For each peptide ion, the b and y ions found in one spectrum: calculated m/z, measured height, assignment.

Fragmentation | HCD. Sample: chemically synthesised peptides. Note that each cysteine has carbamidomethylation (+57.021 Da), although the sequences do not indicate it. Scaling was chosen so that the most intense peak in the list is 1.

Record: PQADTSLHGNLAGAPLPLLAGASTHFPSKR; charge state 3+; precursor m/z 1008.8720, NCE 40
175.12;0.61 <y1>,
226.12;0.83 <b2>,
297.16;0.35 <b3>,
412.18;0.39 <b4>,
425.71;0.16 <b8^2>,
454.22;0.22 <b9^2>,
487.30;1.00 <y4>,
511.24;0.62 <b10^2>,
567.78;0.23 <b11^2>,
603.30;0.14 <b12^2>,
631.81;0.36 <b13^2>,
634.37;0.43 <y5>,
636.35;0.15 <y12^2>,
667.33;0.31 <b14^2>,
715.85;0.16 <b15^2>,
771.43;0.24 <y6>,
772.40;0.17 <b16^2>,
850.41;0.21 <b8>,
872.47;0.24 <y7>,
907.43;0.15 <b9>,
959.51;0.38 <y8>,
1021.47;0.24 <b10>,
1030.54;0.17 <y9>,
1087.56;0.83 <y10>,
1134.55;0.21 <b11>,
1158.60;0.92 <y11>,
1205.59;0.14 <b12>,
1262.61;0.16 <b13>,
1271.69;0.53 <y12>,
1333.65;0.34 <b14>,
1481.82;0.82 <y14>,
1691.96;0.18 <y16>

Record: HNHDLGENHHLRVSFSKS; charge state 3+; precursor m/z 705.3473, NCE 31
234.14;0.17 <y2>,
252.11;1.00 <b2>,
321.18;0.09 <y3>,
389.17;0.06 <b3>,
459.20;0.05 <b8^2>,
462.27;0.06 <y8^2>,
468.25;0.04 <y4>,
504.19;0.16 <b4>,
527.73;0.07 <b9^2>,
530.80;0.11 <y9^2>,
555.28;0.08 <y5>,
596.26;0.09 <b10^2>,
599.33;0.08 <y10^2>,
656.35;0.11 <y11^2>,
730.85;0.03 <b12^2>,
749.38;0.09 <y13^2>,
780.38;0.04 <b13^2>,
803.34;0.13 <b7>,
805.92;0.21 <y14^2>,
823.90;0.06 <b14^2>,
863.44;0.25 <y15^2>,
897.43;0.11 <b15^2>,
917.39;0.13 <b8>,
931.97;0.77 <y16^2>,
940.95;0.13 <b16^2>,
988.99;0.31 <y17^2>,
1054.44;0.08 <b9>,
1060.59;0.17 <y9>

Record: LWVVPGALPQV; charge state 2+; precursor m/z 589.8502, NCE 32
118.09;0.03 <y1>,
246.14;0.06 <y2>,
300.17;0.69 <b2>,
343.20;1.00 <y3>,
399.24;0.40 <b3>,
456.28;0.07 <y4>,
498.31;0.08 <b4>,
681.39;0.37 <y7>,
723.42;0.09 <b7>,
780.46;0.06 <y8>,
836.50;0.08 <b8>

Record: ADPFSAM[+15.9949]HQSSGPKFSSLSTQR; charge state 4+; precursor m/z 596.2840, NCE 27
175.12;0.03 <y1>,
187.07;0.16 <b2>,
404.23;0.04 <y3>,
491.26;0.12 <y4>,
598.62;0.05 <y16^3>,
604.33;0.05 <y11^2>,
604.34;0.05 <y5>,
622.30;0.06 <y17^3>,
647.84;0.03 <y12^2>,
651.31;0.36 <y18^3>,
691.36;0.19 <y13^2>,
700.34;0.32 <y19^3>,
732.69;1.00 <y20^3>,
755.39;0.06 <y14^2>,
771.03;0.04 <y21^3>,
778.41;0.10 <y7>,
823.92;0.07 <y15^2>,
925.47;0.06 <y8>,
976.47;0.07 <y18^2>

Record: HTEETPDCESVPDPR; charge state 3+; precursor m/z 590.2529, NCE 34
175.12;0.12 <y1>,
239.11;0.07 <b2>,
242.63;0.05 <y4^2>,
272.17;1.00 <y2>,
368.16;0.01 <b3>,
484.25;0.13 <y4>,
497.20;0.02 <b4>,
598.25;0.18 <b5>,
670.35;0.07 <y6>,
799.39;0.02 <y7>,
810.33;0.08 <b7>,
970.36;0.01 <b8>

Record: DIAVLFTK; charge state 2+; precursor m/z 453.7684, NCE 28
147.11;0.02 <y1>,
229.12;0.27 <b2>,
248.16;0.09 <y2>,
300.16;0.10 <b3>,
304.19;0.01 <y5^2>,
339.71;0.01 <y6^2>,
395.23;0.11 <y3>,
399.22;0.02 <b4>,
508.31;0.16 <y4>,
512.31;0.01 <b5>,
607.38;0.18 <y5>,
659.38;0.01 <b6>,
678.42;1.00 <y6>,
791.50;0.01 <y7>

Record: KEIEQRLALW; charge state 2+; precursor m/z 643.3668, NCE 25
205.10;0.17 <y1>,
258.14;0.05 <b2>,
318.18;0.16 <y2>,
371.23;0.07 <b3>,
389.22;0.02 <y3>,
449.26;0.02 <b7^2>,
484.78;0.26 <b8^2>,
500.27;0.07 <b4>,
502.30;0.01 <y4>,
541.32;1.00 <b9^2>,
579.32;0.01 <y9^2>,
628.33;0.01 <b5>,
658.40;0.06 <y5>,
784.43;0.04 <b6>,
786.46;0.17 <y6>,
897.52;0.05 <b7>,
915.50;0.21 <y7>,
968.55;0.17 <b8>,
1028.59;0.41 <y8>,
1081.64;0.13 <b9>,
1157.63;0.38 <y9>

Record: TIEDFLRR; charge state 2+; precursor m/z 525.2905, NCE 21
175.12;0.49 <y1>,
215.14;0.36 <b2>,
296.19;1.00 <y4^2>,
353.70;0.33 <y5^2>,
418.22;0.20 <y6^2>,
459.21;0.11 <b4>,
591.37;0.23 <y4>,
835.44;0.22 <y6>,
875.46;0.44 <b7>

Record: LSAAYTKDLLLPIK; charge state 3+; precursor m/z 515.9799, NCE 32
147.11;0.35 <y1>,
201.12;0.37 <b2>,
260.20;0.09 <y2>,
272.16;0.09 <b3>,
357.25;0.88 <y3>,
470.33;0.24 <y4>,
482.26;0.03 <b9^2>,
520.84;0.11 <y9^2>,
538.80;0.02 <b10^2>,
602.37;0.28 <y10^2>,
637.89;0.30 <y11^2>,
673.41;0.59 <y12^2>,
696.50;0.07 <y6>,
716.92;1.00 <y13^2>,
811.53;0.15 <y7>,
850.43;0.07 <b8>,
939.62;0.11 <y8>,
963.51;0.08 <b9>,
1040.67;0.15 <y9>,
1076.60;0.11 <b10>,
1203.73;0.04 <y10>,
1274.77;0.02 <y11>